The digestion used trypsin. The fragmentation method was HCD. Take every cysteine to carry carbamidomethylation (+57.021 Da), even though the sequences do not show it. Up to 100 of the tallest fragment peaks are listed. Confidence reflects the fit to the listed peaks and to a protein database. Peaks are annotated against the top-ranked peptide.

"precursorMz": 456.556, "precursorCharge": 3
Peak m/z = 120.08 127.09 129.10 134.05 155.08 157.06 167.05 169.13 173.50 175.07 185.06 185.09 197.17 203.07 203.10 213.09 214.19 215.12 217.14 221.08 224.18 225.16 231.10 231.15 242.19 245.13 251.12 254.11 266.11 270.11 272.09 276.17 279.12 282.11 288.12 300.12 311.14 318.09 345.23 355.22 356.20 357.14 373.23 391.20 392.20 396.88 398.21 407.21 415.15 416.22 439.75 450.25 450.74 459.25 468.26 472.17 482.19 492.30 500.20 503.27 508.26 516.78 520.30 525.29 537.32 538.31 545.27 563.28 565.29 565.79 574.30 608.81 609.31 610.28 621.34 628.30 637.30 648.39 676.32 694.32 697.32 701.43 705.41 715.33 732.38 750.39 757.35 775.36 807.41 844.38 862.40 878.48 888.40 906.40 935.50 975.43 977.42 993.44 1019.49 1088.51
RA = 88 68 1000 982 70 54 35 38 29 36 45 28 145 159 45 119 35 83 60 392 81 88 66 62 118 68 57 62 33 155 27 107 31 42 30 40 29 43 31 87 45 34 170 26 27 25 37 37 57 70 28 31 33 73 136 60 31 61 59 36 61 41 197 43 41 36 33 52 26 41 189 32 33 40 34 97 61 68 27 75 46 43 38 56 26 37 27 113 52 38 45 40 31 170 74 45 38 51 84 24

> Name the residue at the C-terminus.
That is aspartate (D).

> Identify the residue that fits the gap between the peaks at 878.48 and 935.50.
The gap amounts to 57.02; the matching residue is glycine (G) at residue mass 57.02.

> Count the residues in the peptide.
Length: 12 residues.

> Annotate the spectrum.
134.05 [y(1) +D]; 221.08 [y(2) +S]; 242.19 [b(2) +KL]; 373.23 [b(3) +M]; 520.30 [b(4) +F]; 648.39 [b(5) +K]; 878.48 [b(7) +TE]; 439.75 [b(7)^2]; 935.50 [b(8) +G]; 468.26 [b(8)^2]; 516.78 [b(9)^2 +P]; 574.30 [b(10)^2 +D]; 203.07 [y(2)-H2O]; 318.09 [y(3)-H2O]; 415.15 [y(4)-H2O]; 472.17 [y(5)-H2O]; 977.42 [y(9)-H2O]; 224.18 [b(2)-H2O]; 225.16 [b(2)-NH3]; 355.22 [b(3)-H2O]; 356.20 [b(3)-NH3]; 503.27 [b(4)-NH3]; 459.25 [b(8)-H2O^2]; 565.29 [b(10)-H2O^2]; 565.79 [b(10)-NH3^2]; 608.81 [b(11)-H2O^2]; 214.19 [a(2)]; 345.23 [a(3)]; 492.30 [a(4)]; 127.09 [internal GP-CO]; 155.08 [internal GP]; 185.09 [internal PD-CO]; 203.10 [internal TE-CO]; 213.09 [internal PD]; 217.14 [internal LM-CO]; 231.10 [internal TE]; 245.13 [internal LM]; 251.12 [internal MF-CO]; 270.11 [internal GPD]; 276.17 [internal FK]; 279.12 [internal MF]; 282.11 [internal PDS-H2O]; 288.12 [internal TEG]; 300.12 [internal PDS]; 357.14 [internal GPDS]; 392.20 [internal LMF]; 407.21 [internal MFK]; 416.22 [internal KTEG]; 508.26 [internal MFKT]; 120.08 [immonium F]; 609.31 [b(11)-H2O^2 M+1]

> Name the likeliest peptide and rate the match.
KLMFKTEGPDSD, probability 0.99

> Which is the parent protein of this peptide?
Cellular tumor antigen p53 (TP53, P04637), residues 382 to 393.

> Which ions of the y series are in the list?
y1 and y2.

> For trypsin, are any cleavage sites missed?
2, after K1 and K5.